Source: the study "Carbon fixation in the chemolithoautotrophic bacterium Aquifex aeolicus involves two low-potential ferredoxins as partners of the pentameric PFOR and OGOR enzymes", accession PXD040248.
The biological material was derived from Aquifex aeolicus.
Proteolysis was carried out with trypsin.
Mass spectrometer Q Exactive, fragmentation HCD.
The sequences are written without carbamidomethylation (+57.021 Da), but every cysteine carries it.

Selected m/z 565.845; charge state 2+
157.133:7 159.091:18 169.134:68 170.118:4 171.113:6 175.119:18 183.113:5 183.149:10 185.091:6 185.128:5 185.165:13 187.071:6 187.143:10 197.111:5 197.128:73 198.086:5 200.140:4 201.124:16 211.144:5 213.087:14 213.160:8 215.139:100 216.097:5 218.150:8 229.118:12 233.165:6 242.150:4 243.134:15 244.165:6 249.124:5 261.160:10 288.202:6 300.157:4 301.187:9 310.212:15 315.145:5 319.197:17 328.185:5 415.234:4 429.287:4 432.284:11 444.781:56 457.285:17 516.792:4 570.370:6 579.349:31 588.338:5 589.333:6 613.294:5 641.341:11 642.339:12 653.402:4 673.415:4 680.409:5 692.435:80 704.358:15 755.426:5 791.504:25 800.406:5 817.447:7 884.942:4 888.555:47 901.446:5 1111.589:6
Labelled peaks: 218.150 (y2 +AK), 319.197 (y3 +T), 432.284 (y4 +I), 579.349 (y5 +F), 692.435 (y6 +I), 791.504 (y7 +V), 888.555 (y8 +P), 444.781 (y8++), 243.134 (b2 +EI), 200.140 (y2-H2O), 201.124 (y2-NH3), 301.187 (y3-H2O), 215.139 (a2), 169.134 (PV-CO internal), 183.149 (IP-CO internal), 185.165 (VI-CO internal), 197.128 (PV internal), 211.144 (IP internal), 213.160 (VI internal), 233.165 (IF-CO internal), 261.160 (IF internal), 310.212 (IPV internal)
Peptide call: EIPVIFITAK (0.99)
Mods: none
Chemical formula: C55H91N11O14
Share of listed intensity explained: 68%
Bond coverage: 7 of 9
Species: Aquifex aeolicus
Precursor neutral mass: 1129.675 Da
Order not fixed by the main ion series: E1-I2, A9-K10